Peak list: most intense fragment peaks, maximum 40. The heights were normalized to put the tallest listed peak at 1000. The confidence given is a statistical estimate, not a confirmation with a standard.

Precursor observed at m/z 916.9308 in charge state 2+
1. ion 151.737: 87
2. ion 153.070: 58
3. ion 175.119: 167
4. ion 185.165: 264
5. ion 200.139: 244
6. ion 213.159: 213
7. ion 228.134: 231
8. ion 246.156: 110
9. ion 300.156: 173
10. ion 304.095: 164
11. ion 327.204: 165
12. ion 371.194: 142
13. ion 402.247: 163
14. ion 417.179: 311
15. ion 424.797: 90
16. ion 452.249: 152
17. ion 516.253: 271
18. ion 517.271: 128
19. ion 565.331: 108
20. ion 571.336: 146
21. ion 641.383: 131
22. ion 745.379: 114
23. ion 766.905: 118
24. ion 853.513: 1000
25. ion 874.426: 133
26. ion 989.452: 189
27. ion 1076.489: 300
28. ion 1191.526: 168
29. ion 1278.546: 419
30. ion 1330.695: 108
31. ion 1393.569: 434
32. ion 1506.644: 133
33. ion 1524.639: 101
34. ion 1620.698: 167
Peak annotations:
175.119 → y1+ +R
402.247 → y3+ +VQ
517.271 → y4+ +D
745.379 → y6+ +VE
874.426 → y7+ +E
989.452 → y8+ +D
1076.489 → y9+ +S
1191.526 → y10+ +D
1278.546 → y11+ +S
1393.569 → y12+ +D
1506.644 → y13+ +L
1620.698 → y14+ +N
213.159 → b2+ +VL
327.204 → b3+ +N
185.165 → a2+
200.139 → int LN-CO
228.134 → int LN
ID: VLNLDSDSDEVEDVQR (confidence 99%)
Modifications: none
Calculated mass: 1831.8436 Da
Bonds covered: 12 of 15
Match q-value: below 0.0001
Taxon: Saccharomyces cerevisiae
Precursor neutral mass: 1831.847 Da

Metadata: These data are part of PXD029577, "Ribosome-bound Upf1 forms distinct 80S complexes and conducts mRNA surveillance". The origin of the sample is Saccharomyces cerevisiae. Experimental condition: method: Orbitrap Fusion Lumos, C-terminal FLAG tag dataset. Digestion enzyme: trypsin.